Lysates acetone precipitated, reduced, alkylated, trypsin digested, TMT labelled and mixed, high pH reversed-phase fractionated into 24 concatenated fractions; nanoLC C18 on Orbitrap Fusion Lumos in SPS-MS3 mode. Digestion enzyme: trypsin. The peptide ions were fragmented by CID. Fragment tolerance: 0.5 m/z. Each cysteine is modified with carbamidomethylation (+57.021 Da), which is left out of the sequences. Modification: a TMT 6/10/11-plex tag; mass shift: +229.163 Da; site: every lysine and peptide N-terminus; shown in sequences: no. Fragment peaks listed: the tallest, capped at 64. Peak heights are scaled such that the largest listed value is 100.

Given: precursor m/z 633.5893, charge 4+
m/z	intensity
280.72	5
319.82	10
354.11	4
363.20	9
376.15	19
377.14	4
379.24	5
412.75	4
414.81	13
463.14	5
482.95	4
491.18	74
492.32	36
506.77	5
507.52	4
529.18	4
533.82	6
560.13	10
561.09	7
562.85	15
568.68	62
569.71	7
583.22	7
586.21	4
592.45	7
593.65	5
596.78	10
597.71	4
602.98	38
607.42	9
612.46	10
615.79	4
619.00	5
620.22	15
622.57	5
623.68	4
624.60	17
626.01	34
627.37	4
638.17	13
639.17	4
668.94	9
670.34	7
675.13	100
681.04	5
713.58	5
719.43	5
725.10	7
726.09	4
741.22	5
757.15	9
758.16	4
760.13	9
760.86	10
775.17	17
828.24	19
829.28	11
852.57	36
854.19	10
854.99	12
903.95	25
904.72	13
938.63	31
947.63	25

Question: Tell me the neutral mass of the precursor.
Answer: 2530.328 Da, obtained as 4 × (m/z − 1.00728).

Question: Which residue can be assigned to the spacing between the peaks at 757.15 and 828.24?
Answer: The step is 71.09; alanine (A) has residue mass 71.04 and matches it.

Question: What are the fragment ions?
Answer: 376.15 y1; 491.18 y2; 638.17 y3; 319.82 y3++; 363.20 y4++; 760.86 y11++; 852.57 y13++; 568.68 y13+++; 529.18 b3; 757.15 b5; 828.24 b6; 414.81 b6++; 741.22 b12++; 854.19 b14++; 903.95 b15++; 947.63 b16++; 620.22 y3-H2O; 938.63 b16-H2O++; 377.14 y1 isotope; 639.17 y3 isotope; 758.16 b5 isotope; 829.28 b6 isotope

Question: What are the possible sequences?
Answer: EVALDAPSPDRTPEVSFDK
Reliability: near certain
Alternative assignments: -

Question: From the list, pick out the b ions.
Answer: b3, b5, b6, b12, b14, b15 and b16.

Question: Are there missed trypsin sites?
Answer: 1: after R11.

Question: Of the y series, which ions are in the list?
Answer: y1, y2, y3, y4, y11 and y13.